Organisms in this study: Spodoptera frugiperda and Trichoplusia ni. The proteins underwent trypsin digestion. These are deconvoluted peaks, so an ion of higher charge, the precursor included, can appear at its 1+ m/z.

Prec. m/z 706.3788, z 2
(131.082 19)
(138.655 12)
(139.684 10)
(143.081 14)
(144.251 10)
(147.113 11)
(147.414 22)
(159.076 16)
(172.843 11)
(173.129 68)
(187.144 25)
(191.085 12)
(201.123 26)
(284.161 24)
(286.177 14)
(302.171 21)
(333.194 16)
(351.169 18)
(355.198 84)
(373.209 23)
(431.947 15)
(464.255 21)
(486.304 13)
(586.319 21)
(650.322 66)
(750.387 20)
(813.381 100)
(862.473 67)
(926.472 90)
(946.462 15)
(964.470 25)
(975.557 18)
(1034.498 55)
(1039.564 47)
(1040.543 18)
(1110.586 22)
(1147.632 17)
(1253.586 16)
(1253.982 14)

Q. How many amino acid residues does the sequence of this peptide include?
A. A total of 13 residues.

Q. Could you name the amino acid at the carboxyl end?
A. That is lysine (K).

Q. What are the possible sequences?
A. SLTAILYGELGM(ox)K [0.99]

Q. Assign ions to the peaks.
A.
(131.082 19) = none
(138.655 12) = none
(139.684 10) = none
(143.081 14) = none
(144.251 10) = none
(147.113 11) = y1
(147.414 22) = none
(159.076 16) = none
(172.843 11) = none
(173.129 68) = a2
(187.144 25) = none
(191.085 12) = none
(201.123 26) = b2
(284.161 24) = b3-H2O
(286.177 14) = LTA internal
(302.171 21) = b3
(333.194 16) = none
(351.169 18) = y3
(355.198 84) = b4-H2O
(373.209 23) = b4
(431.947 15) = none
(464.255 21) = y4
(486.304 13) = none
(586.319 21) = y6-CH4SO
(650.322 66) = y6
(750.387 20) = none
(813.381 100) = y7
(862.473 67) = y8-CH4SO
(926.472 90) = y8
(946.462 15) = none
(964.470 25) = none
(975.557 18) = y9-CH4SO
(1034.498 55) = none
(1039.564 47) = y9
(1040.543 18) = none
(1110.586 22) = y10
(1147.632 17) = y11-CH4SO
(1253.586 16) = none
(1253.982 14) = none

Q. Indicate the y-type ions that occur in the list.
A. y1, y3, y4, y6, y7, y8, y9 and y10.